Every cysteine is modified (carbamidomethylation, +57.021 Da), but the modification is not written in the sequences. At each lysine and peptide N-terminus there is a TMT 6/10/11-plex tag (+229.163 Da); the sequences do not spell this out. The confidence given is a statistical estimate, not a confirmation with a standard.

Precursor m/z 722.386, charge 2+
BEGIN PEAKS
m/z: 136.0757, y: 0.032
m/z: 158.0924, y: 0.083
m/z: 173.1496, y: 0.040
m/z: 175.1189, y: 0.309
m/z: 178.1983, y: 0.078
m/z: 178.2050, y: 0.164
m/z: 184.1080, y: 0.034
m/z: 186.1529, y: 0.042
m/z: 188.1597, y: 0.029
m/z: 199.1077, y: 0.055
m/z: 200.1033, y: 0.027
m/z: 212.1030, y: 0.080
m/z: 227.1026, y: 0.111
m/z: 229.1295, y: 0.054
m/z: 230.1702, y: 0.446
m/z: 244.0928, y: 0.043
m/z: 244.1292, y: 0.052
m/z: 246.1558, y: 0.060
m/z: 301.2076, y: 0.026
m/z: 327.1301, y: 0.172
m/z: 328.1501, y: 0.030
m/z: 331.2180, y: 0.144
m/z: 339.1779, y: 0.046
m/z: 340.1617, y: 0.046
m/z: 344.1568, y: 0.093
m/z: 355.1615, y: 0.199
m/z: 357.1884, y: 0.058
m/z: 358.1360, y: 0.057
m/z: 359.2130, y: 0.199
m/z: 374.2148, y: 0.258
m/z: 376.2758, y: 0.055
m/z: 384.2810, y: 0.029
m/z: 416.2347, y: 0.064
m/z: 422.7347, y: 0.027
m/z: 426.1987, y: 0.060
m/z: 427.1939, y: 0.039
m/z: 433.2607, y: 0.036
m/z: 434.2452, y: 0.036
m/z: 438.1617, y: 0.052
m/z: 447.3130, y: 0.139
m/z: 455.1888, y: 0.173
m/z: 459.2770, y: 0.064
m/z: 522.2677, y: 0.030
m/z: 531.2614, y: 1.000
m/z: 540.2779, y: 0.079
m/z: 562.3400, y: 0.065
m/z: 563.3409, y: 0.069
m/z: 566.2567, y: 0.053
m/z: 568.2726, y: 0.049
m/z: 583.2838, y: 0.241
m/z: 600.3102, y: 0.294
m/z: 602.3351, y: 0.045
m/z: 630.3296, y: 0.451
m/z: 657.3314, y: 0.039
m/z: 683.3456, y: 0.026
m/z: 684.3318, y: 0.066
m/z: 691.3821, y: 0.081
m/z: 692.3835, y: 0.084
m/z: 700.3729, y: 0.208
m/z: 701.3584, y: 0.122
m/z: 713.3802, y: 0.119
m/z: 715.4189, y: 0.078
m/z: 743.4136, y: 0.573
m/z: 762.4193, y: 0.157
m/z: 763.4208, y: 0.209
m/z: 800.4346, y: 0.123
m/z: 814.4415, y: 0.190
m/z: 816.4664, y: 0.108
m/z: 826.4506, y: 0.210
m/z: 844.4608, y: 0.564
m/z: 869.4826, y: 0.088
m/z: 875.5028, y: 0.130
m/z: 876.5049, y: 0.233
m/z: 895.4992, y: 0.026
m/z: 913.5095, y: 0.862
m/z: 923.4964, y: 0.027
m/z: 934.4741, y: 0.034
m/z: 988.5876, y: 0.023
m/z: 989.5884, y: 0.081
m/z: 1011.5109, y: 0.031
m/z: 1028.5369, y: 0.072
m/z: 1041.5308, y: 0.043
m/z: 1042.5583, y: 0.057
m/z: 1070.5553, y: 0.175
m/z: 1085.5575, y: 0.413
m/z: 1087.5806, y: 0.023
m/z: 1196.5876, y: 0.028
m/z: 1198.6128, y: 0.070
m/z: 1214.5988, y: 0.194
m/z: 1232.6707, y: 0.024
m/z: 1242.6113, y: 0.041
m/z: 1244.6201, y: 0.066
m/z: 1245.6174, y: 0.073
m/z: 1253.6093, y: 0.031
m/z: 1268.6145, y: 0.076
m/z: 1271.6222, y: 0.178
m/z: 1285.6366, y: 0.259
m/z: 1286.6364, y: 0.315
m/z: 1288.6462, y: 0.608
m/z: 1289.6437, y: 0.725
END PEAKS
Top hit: EGDVLTPEQAR
Confidence: 99%
Other candidates: none
PTMs: only the fixed ones
Elemental formula: C58[13C]4H103N16[15N]O22
Share of listed intensity explained: 56%
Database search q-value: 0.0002
Order taken from the database: P7-E8
Peak identities:
- 158.09: y1-NH3+
- 175.12: y1+
- 199.11: internal TP
- 200.10: internal QA
- 227.10: internal PE
- 229.13: y2-NH3+
- 230.17: whole tag
- 246.16: y2+
- 328.15: internal TPE
- 331.22: a1+
- 355.16: internal PEQ
- 357.19: y3-NH3+
- 359.21: b1+
- 374.21: y3+
- 416.23: b2+
- 426.20: internal PEQA
- 531.26: b3+
- 583.28: y5-NH3+
- 600.31: y5+
- 602.34: a4+
- 630.33: b4+
- 683.35: y6-H2O+
- 684.33: y6-NH3+
- 701.36: y6+
- 713.38: parent-H2O++
- 715.42: a5+
- 743.41: b5+
- 814.44: y7+
- 816.47: a6+
- 826.45: b6-H2O+
- 844.46: b6+
- 895.50: y8-H2O+
- 913.51: y8+
- 923.50: b7-H2O+
- 1011.51: y9-NH3+
- 1028.54: y9+
- 1042.56: a8+
- 1070.56: b8+
- 1085.56: y10+
- 1198.61: b9+

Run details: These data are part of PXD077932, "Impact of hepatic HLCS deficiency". The origin of the sample is Mus musculus. Sample conditions: run type: fraction series; material: liver; genotype: Hlcs floxed; time: 24 h fasted; tmt mix: eGFP-injected control and iCre-injected Hlcs liver knockout; fraction: 1. Proteolysis was carried out with trypsin. Run on Orbitrap Fusion Lumos, fragmented with HCD.